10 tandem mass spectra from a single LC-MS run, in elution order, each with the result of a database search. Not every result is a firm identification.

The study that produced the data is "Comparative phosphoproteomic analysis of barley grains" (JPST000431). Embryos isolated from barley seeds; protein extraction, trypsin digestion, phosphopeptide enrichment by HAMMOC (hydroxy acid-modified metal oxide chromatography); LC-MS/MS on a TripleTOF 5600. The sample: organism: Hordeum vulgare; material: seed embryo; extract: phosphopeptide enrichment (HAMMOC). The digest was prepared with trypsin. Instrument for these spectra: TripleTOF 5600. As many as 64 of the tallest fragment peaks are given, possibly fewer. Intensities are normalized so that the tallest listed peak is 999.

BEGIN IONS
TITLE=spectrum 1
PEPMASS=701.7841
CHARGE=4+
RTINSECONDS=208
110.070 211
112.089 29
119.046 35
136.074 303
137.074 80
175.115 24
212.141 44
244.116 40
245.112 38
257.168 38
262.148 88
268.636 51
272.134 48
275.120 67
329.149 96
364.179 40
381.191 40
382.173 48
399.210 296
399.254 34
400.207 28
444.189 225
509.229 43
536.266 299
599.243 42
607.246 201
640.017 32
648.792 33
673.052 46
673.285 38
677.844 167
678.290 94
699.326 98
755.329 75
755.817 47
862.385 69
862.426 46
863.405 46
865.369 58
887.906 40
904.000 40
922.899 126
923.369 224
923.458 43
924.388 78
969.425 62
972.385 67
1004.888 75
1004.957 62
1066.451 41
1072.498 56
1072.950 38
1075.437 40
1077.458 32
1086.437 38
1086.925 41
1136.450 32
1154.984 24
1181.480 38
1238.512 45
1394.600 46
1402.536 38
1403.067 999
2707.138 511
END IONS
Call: DRGDYYGGS(ph)LDRGDYGDYYHHSR
How sure: confident, 99%
Explained intensity: 39%
Fragment matches:
110.070 imm(H)
136.074 imm(Y)
175.115 y(1)
262.148 y(2)
268.636 y(4)^2
272.134 b(2)
329.149 b(3)
381.191 y(3)-H2O
399.210 y(3)
444.189 b(4)
509.229 y(12)^3
536.266 y(4)
599.243 y(9)^2
607.246 b(5)
699.326 y(5)
755.329 b(14)-H3PO4^2
862.385 y(6)
865.369 b(16)-H3PO4^2
1066.451 b(10)-H3PO4
1181.480 b(11)-H3PO4
1394.600 b(13)-H3PO4

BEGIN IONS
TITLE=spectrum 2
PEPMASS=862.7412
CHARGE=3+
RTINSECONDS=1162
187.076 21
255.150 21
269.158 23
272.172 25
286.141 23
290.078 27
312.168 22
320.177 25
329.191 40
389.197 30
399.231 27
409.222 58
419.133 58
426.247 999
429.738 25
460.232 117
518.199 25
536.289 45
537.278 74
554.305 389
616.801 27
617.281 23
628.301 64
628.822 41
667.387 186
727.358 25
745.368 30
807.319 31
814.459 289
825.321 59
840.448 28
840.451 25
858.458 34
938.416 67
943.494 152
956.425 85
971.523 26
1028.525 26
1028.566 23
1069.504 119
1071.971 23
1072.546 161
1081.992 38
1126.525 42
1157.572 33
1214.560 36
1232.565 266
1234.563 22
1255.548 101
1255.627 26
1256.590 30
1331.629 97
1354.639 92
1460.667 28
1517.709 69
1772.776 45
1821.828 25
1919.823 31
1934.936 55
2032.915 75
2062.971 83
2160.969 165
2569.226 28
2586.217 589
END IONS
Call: YRS(ph)APSTLLGEVC(cam)EEFLQPGPR
How sure: probable, 90%
Also possible: YRSAPS(ph)TLLGEVC(cam)EEFLQPGPR [unlikely, 5%]
Localization is not certain.
Explained intensity: 89%
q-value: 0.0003
Fragment matches (top candidate):
255.150 y(2)-NH3
272.172 y(2)
286.141 internal PST
312.168 y(3)-NH3
320.177 b(2)
329.191 y(3)
389.197 b(3)-H3PO4
409.222 y(4)-NH3
426.247 y(4)
460.232 b(4)-H3PO4
537.278 y(5)-NH3
554.305 y(5)
616.801 y(10)^2
628.301 b(11)^2
667.387 y(6)
745.368 b(7)-H3PO4
814.459 y(7)
825.321 b(7)-H2O
858.458 b(8)-H3PO4
938.416 b(8)-H2O
943.494 y(8)
956.425 b(8)
971.523 b(9)-H3PO4
1028.566 b(10)-H3PO4
1069.504 b(9)
1071.971 b(18)-H2O^2
1072.546 y(9)
1126.525 b(10)
1157.572 b(21)-H3PO4^2
1214.560 y(10)-H2O
1232.565 y(10)
1255.548 b(11)
1331.629 y(11)
1354.639 b(12)
1460.667 y(12)
1517.709 y(13)
1772.776 b(15)
1821.828 b(16)-H3PO4
1919.823 b(16)
1934.936 b(17)-H3PO4
2032.915 b(17)
2062.971 b(18)-H3PO4
2160.969 b(18)
2586.217 precursor

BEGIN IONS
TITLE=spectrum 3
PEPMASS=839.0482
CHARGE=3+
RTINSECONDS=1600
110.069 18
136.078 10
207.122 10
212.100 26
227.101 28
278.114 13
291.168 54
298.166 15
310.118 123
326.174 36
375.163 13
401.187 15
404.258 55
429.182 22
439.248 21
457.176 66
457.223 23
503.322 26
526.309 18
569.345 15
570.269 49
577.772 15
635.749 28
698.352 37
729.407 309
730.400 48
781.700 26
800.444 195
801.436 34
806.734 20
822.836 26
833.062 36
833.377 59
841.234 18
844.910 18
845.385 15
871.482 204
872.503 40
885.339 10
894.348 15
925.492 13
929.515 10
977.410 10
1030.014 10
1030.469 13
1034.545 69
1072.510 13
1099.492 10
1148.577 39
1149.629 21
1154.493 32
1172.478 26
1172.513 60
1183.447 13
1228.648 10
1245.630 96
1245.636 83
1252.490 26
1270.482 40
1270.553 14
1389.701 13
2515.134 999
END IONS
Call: DGHFLKTS(ph)C(cam)GSPNYAAPEVISGK
How sure: possible, 55%
Also possible: DGHFLKT(ph)SC(cam)GSPNYAAPEVISGK [possible, 40%]
Localization is not certain.
Fragment matches (top candidate):
110.069 imm(H)
136.078 imm(Y)
212.100 internal PN
227.101 internal PE
278.114 internal NY
291.168 y(3)
310.118 b(3)
375.163 internal PNY
404.258 y(4)
429.182 a(4)
457.176 b(4)
503.322 y(5)
526.309 internal HFLK
570.269 b(5)
635.749 b(11)^2
698.352 b(6)
729.407 y(7)
800.444 y(8)
822.836 b(14)^2
833.062 precursor-H2O^3
833.377 precursor-NH3^3
871.482 y(9)
885.339 b(16)-NH3^2
1034.545 y(10)
1148.577 y(11)
1172.513 b(11)-H3PO4
1183.447 b(10)
1245.636 y(12)
1252.490 b(11)-H2O
1270.482 b(11)
1389.701 y(14)

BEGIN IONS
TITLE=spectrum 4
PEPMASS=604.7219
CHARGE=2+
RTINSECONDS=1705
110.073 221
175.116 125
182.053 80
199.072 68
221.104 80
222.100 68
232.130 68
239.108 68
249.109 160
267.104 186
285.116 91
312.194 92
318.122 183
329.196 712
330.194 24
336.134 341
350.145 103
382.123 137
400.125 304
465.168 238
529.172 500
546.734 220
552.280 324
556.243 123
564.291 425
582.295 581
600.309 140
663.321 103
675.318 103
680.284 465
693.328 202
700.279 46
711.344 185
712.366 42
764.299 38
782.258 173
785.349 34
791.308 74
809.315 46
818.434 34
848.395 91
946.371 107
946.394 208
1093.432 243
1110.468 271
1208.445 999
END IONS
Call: DM(ox)HEPSS(ph)PGR
How sure: probable, 90%
Also possible: DM(ox)HEPS(ph)SPGR [unlikely, 10%]
Localization is not certain.
Explained intensity: 56%
Fragment matches (top candidate):
110.073 imm(H)
175.116 y(1)
199.072 b(2)-CH4SO
329.196 y(3)
382.123 b(3)-H2O
400.125 b(3)
465.168 b(4)-CH4SO
529.172 b(4)
582.295 y(6)-H3PO4
680.284 y(6)
711.344 y(7)-H3PO4
791.308 y(7)-H2O
809.315 y(7)
848.395 y(8)-H3PO4
946.371 y(8)
1093.432 y(9)
1208.445 precursor

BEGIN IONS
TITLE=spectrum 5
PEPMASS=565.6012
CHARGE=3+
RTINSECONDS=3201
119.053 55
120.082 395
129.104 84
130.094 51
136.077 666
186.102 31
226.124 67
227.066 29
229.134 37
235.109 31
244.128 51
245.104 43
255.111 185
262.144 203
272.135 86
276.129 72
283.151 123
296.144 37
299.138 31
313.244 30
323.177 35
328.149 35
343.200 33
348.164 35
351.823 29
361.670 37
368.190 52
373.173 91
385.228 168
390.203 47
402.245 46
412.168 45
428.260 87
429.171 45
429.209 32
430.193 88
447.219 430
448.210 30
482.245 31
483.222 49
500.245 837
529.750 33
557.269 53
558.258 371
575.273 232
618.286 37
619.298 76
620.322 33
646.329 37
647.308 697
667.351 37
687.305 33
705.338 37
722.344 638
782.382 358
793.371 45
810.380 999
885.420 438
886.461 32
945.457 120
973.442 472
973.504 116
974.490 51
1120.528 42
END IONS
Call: DRLDFYYFQGQDK
How sure: confident, 99%
Explained intensity: 79%
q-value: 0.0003
Fragment matches:
120.082 imm(F)
136.077 imm(Y)
244.128 y(2)-H2O
255.111 b(2)-NH3
262.144 y(2)
272.135 b(2)
368.190 b(3)-NH3
373.173 y(3)-NH3
390.203 y(3)
429.171 internal QGQD
429.209 y(4)-H2O
430.193 y(4)-NH3
447.219 y(4)
482.245 b(4)-H2O
483.222 b(4)-NH3
500.245 b(4)
557.269 y(5)-H2O
558.258 y(5)-NH3
575.273 y(5)
647.308 b(5)
722.344 y(6)
782.382 a(6)
810.380 b(6)
885.420 y(7)
973.442 b(7)
1120.528 b(8)

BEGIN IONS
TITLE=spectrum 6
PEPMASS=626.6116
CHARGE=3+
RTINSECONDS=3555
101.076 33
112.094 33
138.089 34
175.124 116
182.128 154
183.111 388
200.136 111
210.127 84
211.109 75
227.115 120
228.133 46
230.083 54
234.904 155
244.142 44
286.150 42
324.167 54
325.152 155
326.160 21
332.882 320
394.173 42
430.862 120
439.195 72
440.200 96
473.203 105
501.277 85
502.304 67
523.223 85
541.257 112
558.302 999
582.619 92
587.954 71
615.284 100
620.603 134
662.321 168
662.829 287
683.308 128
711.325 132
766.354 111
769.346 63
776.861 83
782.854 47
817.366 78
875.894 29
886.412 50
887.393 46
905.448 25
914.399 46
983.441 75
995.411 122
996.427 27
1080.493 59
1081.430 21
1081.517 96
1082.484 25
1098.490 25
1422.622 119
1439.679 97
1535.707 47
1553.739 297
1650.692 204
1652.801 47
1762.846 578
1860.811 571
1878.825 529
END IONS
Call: QVNDSRPPS(ph)SGDGPTQR
How sure: likely, 80%
Also possible: QVNDSRPPSS(ph)GDGPTQR [unlikely, 20%]
Localization is not certain.
Fragment matches (top candidate):
200.136 a(2)
210.127 b(2)-H2O
211.109 b(2)-NH3
228.133 b(2)
286.150 y(2)-NH3
324.167 b(3)-H2O
325.152 b(3)-NH3
439.195 b(4)-H2O
501.277 y(4)
558.302 y(5)
620.603 precursor-H2O^3
662.321 y(13)-H3PO4^2
683.308 b(6)-NH3
711.325 y(13)^2
776.861 y(15)-H3PO4^2
817.366 y(8)
886.412 y(9)-H3PO4
983.441 y(10)-H3PO4
1080.493 y(11)-H3PO4
1081.430 y(10)
1650.692 y(15)

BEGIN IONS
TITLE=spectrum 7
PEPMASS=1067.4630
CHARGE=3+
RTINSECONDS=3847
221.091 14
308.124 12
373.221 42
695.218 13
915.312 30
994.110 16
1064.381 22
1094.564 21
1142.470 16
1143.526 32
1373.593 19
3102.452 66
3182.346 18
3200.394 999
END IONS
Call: GYSFDDDDPFGTGPFKPSKPSTETSS(ph)PTR
How sure: possible, 40%
Also possible: GYSFDDDDPFGTGPFKPSKPSTETS(ph)SPTR [unlikely, 5%]; GYSFDDDDPFGTGPFKPSKPS(ph)TETSSPTR [unlikely, 5%]
Localization is not certain.
Fragment matches (top candidate):
221.091 b(2)
308.124 b(3)
373.221 y(3)
915.312 b(8)
1094.564 y(21)-H3PO4^2
1142.470 y(10)
1143.526 y(21)^2
1373.593 y(25)^2

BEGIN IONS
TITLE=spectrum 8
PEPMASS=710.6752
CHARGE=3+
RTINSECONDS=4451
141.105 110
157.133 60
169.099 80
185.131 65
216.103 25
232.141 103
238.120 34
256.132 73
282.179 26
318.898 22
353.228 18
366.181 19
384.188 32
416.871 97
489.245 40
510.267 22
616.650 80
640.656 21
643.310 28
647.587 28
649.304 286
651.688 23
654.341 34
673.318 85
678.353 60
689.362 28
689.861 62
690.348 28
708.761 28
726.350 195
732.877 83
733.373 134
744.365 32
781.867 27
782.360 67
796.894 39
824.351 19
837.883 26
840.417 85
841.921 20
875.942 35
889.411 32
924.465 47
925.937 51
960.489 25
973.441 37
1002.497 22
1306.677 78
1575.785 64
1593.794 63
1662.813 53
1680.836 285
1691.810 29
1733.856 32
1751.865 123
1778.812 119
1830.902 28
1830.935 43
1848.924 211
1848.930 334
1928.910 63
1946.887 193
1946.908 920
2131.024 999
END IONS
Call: IAPASQSASSLHRPAS(ph)QEGR
How sure: possible, 40%
Also possible: IAPASQSAS(ph)SLHRPASQEGR [unlikely, 25%]; IAPASQSASS(ph)LHRPASQEGR [unlikely, 25%]
Localization is not certain.
Fragment matches (top candidate):
157.133 a(2)
185.131 b(2)
232.141 y(2)
282.179 b(3)
489.245 y(4)
510.267 y(9)-H3PO4^2
649.304 y(18)^3
689.362 y(13)-H3PO4^2
726.350 y(7)-H3PO4
732.877 y(14)-H3PO4^2
733.373 y(14)-H3PO4^2 isotope
781.867 y(14)^2
796.894 y(15)-H3PO4^2
840.417 y(16)-H3PO4^2
875.942 y(17)-H3PO4^2
889.411 y(16)^2
924.465 y(18)-H3PO4^2
973.441 y(18)^2
1306.677 b(13)

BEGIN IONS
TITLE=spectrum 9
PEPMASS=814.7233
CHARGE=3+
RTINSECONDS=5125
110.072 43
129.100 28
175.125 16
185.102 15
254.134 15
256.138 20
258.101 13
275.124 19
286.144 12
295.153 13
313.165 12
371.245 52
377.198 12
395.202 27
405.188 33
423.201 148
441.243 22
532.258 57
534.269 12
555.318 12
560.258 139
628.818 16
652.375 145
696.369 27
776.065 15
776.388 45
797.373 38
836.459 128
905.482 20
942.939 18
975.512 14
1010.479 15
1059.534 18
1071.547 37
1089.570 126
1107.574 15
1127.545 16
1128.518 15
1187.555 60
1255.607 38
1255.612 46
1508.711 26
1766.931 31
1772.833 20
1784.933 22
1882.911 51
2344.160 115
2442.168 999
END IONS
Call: (ac)-AATHHPASPTGGKPSS(ph)PSPPSPVR
How sure: probable, 85%
Also possible: (ac)-AATHHPASPTGGKPS(ph)SPSPPSPVR [unlikely, 5%]
Localization is not certain.
Explained intensity: 78%
Fragment matches (top candidate):
110.072 imm(H)
275.124 internal HH
286.144 b(3)
371.245 y(3)
395.202 a(4)
405.188 b(4)-H2O
423.201 b(4)
441.243 y(4)-NH3
555.318 y(5)
560.258 b(5)
652.375 y(6)
797.373 b(8)-H2O
836.459 y(8)
905.482 y(9)-H3PO4
1010.479 y(20)^2
1089.570 y(11)-H3PO4
1127.545 b(12)
1187.555 y(11)
1255.612 b(13)
1508.711 b(16)-H3PO4
1784.933 y(19)-H3PO4
1882.911 y(19)
2442.168 precursor

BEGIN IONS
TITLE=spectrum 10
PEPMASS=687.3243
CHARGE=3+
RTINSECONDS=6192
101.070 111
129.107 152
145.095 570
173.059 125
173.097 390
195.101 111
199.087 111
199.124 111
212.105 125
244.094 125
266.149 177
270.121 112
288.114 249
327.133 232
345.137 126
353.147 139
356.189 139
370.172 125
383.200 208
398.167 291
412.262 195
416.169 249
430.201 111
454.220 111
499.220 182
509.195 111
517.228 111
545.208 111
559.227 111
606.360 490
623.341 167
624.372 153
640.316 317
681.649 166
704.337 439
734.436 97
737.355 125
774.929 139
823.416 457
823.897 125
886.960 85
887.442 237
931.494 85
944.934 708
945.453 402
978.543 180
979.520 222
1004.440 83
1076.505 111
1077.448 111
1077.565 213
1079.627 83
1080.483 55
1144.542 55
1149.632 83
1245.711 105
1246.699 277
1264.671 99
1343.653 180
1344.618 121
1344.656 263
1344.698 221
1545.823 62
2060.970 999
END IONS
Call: TADGATAEPAVDEKPPS(ph)PVK
How sure: probable, 90%
Explained intensity: 33%
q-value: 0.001
Fragment matches:
145.095 a(2)
288.114 b(3)
327.133 b(4)-H2O
345.137 b(4)
398.167 b(5)-H2O
412.262 y(4)-H3PO4
416.169 b(5)
499.220 b(6)-H2O
517.228 b(6)
606.360 y(6)-H3PO4
623.341 y(12)-H3PO4^2
681.649 precursor-NH3^3
704.337 y(6)
978.543 y(9)-H3PO4
1076.505 y(9)
1343.653 y(12)
1344.656 y(12) isotope